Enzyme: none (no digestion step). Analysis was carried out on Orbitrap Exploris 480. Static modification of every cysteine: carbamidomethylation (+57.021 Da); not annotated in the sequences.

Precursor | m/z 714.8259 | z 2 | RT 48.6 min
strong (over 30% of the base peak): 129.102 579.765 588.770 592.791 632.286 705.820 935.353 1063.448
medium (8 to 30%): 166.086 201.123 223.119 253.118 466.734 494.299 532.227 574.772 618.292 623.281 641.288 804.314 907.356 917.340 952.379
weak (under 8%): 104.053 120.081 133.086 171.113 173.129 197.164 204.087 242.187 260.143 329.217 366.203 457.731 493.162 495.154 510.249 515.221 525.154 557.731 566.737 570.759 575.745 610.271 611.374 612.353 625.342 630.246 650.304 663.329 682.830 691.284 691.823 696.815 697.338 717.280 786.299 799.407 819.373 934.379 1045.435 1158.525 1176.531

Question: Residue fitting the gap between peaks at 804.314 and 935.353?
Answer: The residue mass of methionine (M) is 131.040, which matches the gap of 131.039.

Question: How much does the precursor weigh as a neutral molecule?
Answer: (m/z − 1.00728) × 2 = 1427.637 Da.

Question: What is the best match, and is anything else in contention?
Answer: EDNRDSSMKLSF (secure)

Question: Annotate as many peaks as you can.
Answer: 588.770 = b_10^2 | 935.353 = b_8 | 579.765 = b_10-18^2 | 632.286 = b_11^2 | 1063.448 = b_9 | 592.791 = y_10^2 | 705.820 = p-18^2 | 253.118 = y_2 | 532.227 = b_9^2 | 917.340 = b_8-18 | 201.123 = int. LS | 804.314 = b_7 | 623.281 = b_11-18^2 | 907.356 = a_8 | 166.086 = y_1 | 494.299 = y_4 | 1176.531 = b_10 | 630.246 = b_5 | 366.203 = y_3 | 104.053 = immonium M | 260.143 = int. MK | 786.299 = b_7-18 | 120.081 = immonium F | 1045.435 = b_9-18 | 717.280 = b_6 | 329.217 = int. KLS | 650.304 = y_11^2 | 173.129 = int. LS-28 | 625.342 = y_5 | 799.407 = y_7 | 1158.525 = b_10-18 | 515.221 = b_4 | 242.187 = int. KL